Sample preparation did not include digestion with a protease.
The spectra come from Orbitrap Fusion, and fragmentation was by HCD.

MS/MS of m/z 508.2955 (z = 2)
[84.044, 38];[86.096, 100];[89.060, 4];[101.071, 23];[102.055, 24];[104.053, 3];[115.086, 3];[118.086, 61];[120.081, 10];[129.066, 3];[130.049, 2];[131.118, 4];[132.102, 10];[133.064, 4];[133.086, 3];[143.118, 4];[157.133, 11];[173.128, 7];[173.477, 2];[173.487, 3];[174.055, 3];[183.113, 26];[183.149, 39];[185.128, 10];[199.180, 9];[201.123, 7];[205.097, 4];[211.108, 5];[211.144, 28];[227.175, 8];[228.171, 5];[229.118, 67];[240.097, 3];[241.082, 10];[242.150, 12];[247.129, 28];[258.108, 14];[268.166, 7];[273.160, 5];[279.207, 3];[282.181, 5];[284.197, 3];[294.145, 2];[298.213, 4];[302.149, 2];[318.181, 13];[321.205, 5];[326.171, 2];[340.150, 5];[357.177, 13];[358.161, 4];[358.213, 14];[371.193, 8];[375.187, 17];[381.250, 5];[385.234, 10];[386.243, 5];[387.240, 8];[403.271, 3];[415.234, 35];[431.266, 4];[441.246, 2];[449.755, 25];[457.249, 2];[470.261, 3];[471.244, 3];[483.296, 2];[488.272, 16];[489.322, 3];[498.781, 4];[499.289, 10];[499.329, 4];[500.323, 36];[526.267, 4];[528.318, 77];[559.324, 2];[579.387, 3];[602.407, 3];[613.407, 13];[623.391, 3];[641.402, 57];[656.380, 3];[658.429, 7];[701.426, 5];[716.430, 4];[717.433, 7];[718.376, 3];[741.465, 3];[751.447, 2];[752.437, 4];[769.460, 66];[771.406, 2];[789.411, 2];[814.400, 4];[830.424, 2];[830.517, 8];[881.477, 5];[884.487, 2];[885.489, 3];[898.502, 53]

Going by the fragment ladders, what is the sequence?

A precursor at m/z 508.2955 with charge 2+ means a neutral mass of 1014.576 Da.

The y series goes from the C-terminus, and its starting value is water plus a proton (19.018):
y1 118.086: +99.068 = V
y2 247.129: +129.043 = E
y3 375.187: +128.058 = Q
y4 488.272: +113.085 = L/I
Delta mass, final y ion to intact peptide (MH+): 527.31 = a stretch of undetermined residues

Stepping through the b ions from the N-terminus, beginning from a proton (1.007):
b2 211.144: +210.137 = maybe L/I + P; order not shown
b3 358.213: +147.069 = F
b4 415.234: +57.021 = G
b5 528.318: +113.084 = L/I
b6 641.402: +113.084 = L/I
b7 769.460: +128.058 = Q
b8 898.502: +129.042 = E
Remaining mass between the last b ion and MH+ - H2O: 99.07 = V

Reading, N- to C-terminus: <gap 210.137>FGLLQEV (unresolved stretches are given as masses). Mass does not tell L from I, so L stands for either.

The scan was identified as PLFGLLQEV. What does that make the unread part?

210.137: PL, 210.137 by calculation
Its calculated mass is 1014.575 Da, and the precursor gives 1014.576.

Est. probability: 0.99
Assignments: 84.044 (imm E-H2O) | 86.096 (imm L/I) | 101.071 (imm Q) | 102.055 (imm E) | 118.086 (y1) | 120.081 (imm F) | 183.149 (a2) | 199.180 (int LL-CO) | 205.097 (int FG) | 211.144 (b2) | 227.175 (int LL) | 229.118 (y2-H2O) | 240.097 (int QE-H2O) | 242.150 (int LQ) | 247.129 (y2) | 258.108 (int QE) | 284.197 (int GLL) | 318.181 (int LFG) | 357.177 (y3-H2O) | 358.161 (y3-NH3) | 358.213 (b3) | 371.193 (int LQE) | 375.187 (y3) | 387.240 (a4) | 415.234 (b4) | 431.266 (int LFGL) | 470.261 (y4-H2O) | 471.244 (y4-NH3) | 488.272 (y4) | 499.289 (precursor-H2O(2+)) | 500.323 (a5) | 528.318 (b5) | 613.407 (a6) | 623.391 (b6-H2O) | 641.402 (b6) | 741.465 (a7) | 751.447 (b7-H2O) | 752.437 (b7-NH3) | 769.460 (b7) | 881.477 (b8-NH3) | 898.502 (b8)